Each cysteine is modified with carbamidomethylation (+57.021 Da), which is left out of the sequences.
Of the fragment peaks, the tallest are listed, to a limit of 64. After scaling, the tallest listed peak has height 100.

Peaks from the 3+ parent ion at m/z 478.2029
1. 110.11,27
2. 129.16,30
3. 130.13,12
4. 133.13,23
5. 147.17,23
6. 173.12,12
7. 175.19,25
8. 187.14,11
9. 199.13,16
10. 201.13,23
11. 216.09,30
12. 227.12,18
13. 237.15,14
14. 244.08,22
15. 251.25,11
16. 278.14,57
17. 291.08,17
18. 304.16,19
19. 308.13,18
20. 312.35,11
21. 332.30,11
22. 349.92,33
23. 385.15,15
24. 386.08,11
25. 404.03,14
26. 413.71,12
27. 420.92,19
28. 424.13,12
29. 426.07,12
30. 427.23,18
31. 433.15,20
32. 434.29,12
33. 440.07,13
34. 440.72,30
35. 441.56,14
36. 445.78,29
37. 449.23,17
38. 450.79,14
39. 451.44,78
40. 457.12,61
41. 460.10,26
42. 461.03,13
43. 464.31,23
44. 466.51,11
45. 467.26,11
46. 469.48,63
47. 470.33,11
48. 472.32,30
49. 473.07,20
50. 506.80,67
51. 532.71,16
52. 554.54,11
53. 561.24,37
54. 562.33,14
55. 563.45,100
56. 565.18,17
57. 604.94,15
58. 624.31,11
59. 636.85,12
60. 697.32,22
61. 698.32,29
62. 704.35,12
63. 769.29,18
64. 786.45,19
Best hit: CM(+15.99)IDQAHQEER, high
Modifications: oxidation on M2 | Formula: C55H89N19O22S2 | Precursor error: -0.2 ppm | Share of listed intensity explained: 36% | Bonds covered: 10 of 10 | Species: Mus musculus | Precursor neutral mass: 1431.587 Da | Order not shown by the fragments: none
Explained peaks: 563.45 y9 2+, 506.80 y8 2+, 561.24 y4, 349.92 y5 2+, 472.32 precursor-H2O 3+, 698.32 y5, 110.11 H immonium, 175.19 y1, 133.13 a1, 433.15 y3, 304.16 y2, 769.29 y6, 308.13 b2, 449.23 y7 2+, 565.18 b9 2+, 385.15 y6 2+, 562.33 y4 M+1, 636.85 y10 2+

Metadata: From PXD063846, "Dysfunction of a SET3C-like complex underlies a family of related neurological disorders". The sample under study is from Mus musculus. The study asks how neurodevelopmental disorder genes TBLR1, ANKRD11 and SETD5 assemble with the NCoR corepressor into a SET3C-like complex, and whether pathogenic missense mutations disrupt it. Tagged wild-type or mutant baits (TBLR1-mCherry in TBLR1-null Flp-In T-REx 293 cells, EGFP-ANKRD11, EGFP-SETD5) were immunoprecipitated in triplicate transfections and co-purifying proteins were identified by mass spectrometry. Proteolysis was carried out with trypsin. MS/MS fragmentation: HCD. Low-resolution MS/MS; allow 0.5 m/z on fragment masses.